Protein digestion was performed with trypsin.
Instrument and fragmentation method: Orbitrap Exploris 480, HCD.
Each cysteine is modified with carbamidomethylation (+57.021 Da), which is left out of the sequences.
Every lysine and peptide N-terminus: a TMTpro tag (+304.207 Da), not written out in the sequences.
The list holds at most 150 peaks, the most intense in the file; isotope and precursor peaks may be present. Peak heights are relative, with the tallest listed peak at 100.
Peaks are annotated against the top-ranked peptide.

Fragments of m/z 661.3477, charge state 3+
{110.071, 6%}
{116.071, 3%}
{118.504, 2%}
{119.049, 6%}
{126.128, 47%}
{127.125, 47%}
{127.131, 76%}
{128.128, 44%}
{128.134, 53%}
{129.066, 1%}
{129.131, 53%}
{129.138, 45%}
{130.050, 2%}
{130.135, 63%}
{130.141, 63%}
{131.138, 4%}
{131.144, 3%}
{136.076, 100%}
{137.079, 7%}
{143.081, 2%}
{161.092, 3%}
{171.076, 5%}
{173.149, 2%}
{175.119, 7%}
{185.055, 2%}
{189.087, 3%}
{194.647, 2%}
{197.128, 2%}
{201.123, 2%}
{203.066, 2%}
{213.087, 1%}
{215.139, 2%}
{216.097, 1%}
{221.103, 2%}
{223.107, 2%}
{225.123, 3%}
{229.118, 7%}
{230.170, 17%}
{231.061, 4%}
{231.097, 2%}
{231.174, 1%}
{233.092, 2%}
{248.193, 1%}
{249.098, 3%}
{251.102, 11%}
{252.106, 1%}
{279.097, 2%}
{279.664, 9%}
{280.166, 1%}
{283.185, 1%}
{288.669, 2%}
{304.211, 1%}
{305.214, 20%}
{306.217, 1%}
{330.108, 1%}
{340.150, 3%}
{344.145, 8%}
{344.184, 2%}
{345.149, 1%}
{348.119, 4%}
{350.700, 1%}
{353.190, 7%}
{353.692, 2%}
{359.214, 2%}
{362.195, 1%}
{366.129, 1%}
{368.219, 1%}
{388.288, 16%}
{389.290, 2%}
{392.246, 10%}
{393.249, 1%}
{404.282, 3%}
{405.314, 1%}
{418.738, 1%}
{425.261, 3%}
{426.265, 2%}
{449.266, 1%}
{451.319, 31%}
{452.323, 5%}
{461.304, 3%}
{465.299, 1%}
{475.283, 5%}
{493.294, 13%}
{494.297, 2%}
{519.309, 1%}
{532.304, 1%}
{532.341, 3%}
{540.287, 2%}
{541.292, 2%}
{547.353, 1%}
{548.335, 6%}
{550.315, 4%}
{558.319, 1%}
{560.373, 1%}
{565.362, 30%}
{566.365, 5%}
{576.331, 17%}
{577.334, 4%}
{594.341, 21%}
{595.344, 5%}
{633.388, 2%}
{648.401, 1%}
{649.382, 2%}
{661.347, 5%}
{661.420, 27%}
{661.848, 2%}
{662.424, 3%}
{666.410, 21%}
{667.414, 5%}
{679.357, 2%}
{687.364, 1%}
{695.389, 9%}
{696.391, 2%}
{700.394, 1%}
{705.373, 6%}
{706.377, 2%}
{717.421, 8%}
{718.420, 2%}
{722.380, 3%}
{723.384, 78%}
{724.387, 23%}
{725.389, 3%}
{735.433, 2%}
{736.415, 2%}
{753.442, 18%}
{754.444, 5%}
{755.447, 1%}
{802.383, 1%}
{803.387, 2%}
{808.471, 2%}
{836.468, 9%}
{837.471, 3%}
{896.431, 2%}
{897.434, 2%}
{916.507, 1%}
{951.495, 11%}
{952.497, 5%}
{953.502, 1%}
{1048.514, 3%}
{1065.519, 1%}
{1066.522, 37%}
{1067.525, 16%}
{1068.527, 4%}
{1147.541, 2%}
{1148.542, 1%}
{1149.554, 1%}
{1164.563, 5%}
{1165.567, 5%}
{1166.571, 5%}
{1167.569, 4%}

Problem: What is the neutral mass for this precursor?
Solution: Taking the proton mass 1.00728 off the m/z and then multiplying by 3 gives 1981.021 Da.

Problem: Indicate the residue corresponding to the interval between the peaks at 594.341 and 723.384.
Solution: They sit 129.043 apart, and that matches glutamate (E) (residue mass 129.043).

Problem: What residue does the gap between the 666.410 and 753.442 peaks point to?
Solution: The distance between the peaks is 87.032, which fits the residue mass of serine (S), 87.032.

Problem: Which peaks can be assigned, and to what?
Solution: 451.319 is y1 +K, 565.362 is y2 +N, 283.185 is y2 2+, 666.410 is y3 +T, 753.442 is y4 +S, 916.507 is y5 +Y, 392.246 is b1 +S, 493.294 is b2 +T, 594.341 is b3 +T, 723.384 is b4 +E, 836.468 is b5 +L, 951.495 is b6 +D, 1066.522 is b7 +D, 547.353 is y2-H2O, 548.335 is y2-NH3, 648.401 is y3-H2O, 649.382 is y3-NH3, 735.433 is y4-H2O, 736.415 is y4-NH3, 368.219 is y4-H2O 2+, 475.283 is b2-H2O, 576.331 is b3-H2O, 705.373 is b4-H2O, 1048.514 is b7-H2O, 465.299 is a2, 695.389 is a4, 808.471 is a5, 661.347 is precursor 3+, 161.092 is int ST-CO, 171.076 is int ST-H2O, 189.087 is int ST, 201.123 is int LD-CO, 203.066 is int DD-CO, 213.087 is int TE-H2O, 216.097 is int TN, 223.107 is int YS-CO, 229.118 is int LD, 231.061 is int DD, 231.097 is int TE, 233.092 is int YS-H2O, 251.102 is int YS, 279.097 is int DY, 344.145 is int LDD, 344.184 is int TEL, 348.119 is int DYS-H2O, 366.129 is int DYS, 136.076 is immonium Y, 305.214 is whole tag, 126.128 is reporter, 127.125 is reporter, 127.131 is reporter, 128.128 is reporter, 128.134 is reporter, 129.131 is reporter, 129.138 is reporter, 130.135 is reporter, 130.141 is reporter, 131.138 is reporter, 131.144 is reporter, 137.079 is immonium Y isotope, 252.106 is int YS isotope, 306.217 is whole tag isotope, 345.149 is int LDD isotope, 393.249 is b1 isotope, 452.323 is y1 isotope, 494.297 is b2 isotope, 566.365 is y2 isotope, 577.334 is b3-H2O isotope, 595.344 is b3 isotope, 667.414 is y3 isotope, 696.391 is a4 isotope, 706.377 is b4-H2O isotope, 724.387 is b4 isotope, 725.389 is b4 2nd isotope, 754.444 is y4 isotope, 755.447 is y4 2nd isotope, 837.471 is b5 isotope, 952.497 is b6 isotope, 953.502 is b6 2nd isotope, 1067.525 is b7 isotope, 1068.527 is b7 2nd isotope

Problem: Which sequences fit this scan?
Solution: STTELDDYSTNK
Certainty: almost certain
Probably mixed in: VDFDDIHR [z=2] - 175.119 is y1, 425.261 is y3, 519.309 is b2, 540.287 is y4, 802.383 is y6, 896.431 is b5